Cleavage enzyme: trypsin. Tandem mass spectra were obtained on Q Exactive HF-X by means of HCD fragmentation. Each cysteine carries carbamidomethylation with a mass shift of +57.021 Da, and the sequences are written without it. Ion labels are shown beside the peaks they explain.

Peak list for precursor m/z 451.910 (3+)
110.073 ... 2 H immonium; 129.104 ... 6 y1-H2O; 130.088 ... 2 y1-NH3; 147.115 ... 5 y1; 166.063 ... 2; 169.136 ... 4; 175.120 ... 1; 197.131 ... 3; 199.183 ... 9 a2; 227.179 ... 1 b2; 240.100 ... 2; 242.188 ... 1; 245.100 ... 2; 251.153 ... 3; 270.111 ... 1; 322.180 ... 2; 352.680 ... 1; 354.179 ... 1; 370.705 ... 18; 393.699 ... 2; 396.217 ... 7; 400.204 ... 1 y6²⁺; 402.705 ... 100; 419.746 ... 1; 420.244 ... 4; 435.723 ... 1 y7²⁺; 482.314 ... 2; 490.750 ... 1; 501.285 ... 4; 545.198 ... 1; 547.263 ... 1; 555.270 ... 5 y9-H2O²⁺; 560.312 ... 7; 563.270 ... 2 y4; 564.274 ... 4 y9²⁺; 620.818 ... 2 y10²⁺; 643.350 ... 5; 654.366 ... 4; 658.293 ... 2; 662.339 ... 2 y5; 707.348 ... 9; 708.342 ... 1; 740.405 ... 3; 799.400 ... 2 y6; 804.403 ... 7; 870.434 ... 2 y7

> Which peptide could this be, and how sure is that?
LIEQAHVQCQK
Probability: 99%

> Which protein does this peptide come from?
ComE operon protein 2 (RAK27_16845, A0AAW9JXF5, Carnobacterium maltaromaticum), residues 128 to 138.

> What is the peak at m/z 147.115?
At m/z 147.115 the ion is y1, which denotes the last residue (K), charge 1+.

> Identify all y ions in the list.
y1, y4, y5, y6, y7, y9 and y10.

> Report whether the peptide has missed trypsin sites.
Zero.